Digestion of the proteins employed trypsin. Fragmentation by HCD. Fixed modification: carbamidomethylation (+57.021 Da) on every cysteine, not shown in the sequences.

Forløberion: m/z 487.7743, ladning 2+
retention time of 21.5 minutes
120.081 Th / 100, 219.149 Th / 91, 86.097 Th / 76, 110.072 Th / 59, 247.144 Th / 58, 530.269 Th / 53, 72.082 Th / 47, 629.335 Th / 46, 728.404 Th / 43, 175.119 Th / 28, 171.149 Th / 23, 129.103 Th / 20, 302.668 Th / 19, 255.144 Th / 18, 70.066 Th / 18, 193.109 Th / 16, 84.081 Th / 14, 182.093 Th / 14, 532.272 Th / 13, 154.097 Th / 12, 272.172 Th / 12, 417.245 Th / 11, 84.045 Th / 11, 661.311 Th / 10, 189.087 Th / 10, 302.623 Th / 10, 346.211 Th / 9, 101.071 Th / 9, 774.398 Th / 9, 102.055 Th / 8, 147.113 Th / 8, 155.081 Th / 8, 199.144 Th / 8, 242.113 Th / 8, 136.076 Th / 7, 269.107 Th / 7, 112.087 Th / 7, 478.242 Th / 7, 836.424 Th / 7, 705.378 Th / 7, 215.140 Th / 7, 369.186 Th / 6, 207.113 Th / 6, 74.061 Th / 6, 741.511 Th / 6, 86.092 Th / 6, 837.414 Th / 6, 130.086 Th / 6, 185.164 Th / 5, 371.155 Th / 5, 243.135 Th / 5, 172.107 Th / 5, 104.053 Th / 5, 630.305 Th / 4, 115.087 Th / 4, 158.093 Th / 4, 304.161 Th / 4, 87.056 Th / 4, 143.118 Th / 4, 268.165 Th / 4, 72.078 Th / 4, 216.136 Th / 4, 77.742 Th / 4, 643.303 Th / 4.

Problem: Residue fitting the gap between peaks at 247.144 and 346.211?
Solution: The gap is 99.067, which matches valine (V), residue mass 99.068.

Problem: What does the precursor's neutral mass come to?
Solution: 973.534 Da, where the mass equals 2 times (m/z − 1.00728).

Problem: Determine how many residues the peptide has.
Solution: A total of 9 residues.

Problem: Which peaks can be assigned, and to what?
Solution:
m/z 175.119: y1
m/z 272.172: y2
m/z 530.269: y5
m/z 629.335: y6
m/z 728.404: y7
m/z 247.144: b2
m/z 346.211: b3
m/z 158.093: y1-NH3
m/z 255.144: y2-NH3
m/z 369.186: y3-NH3
m/z 219.149: a2
m/z 171.149: internal-VV-CO
m/z 199.144: internal-VV
m/z 70.066: Imm-P
m/z 72.082: Imm-V
m/z 87.056: Imm-N
m/z 112.087: Imm-R-NH3
m/z 120.081: Imm-F

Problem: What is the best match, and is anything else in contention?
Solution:
#1 FVVVGSNPR | firm, 99%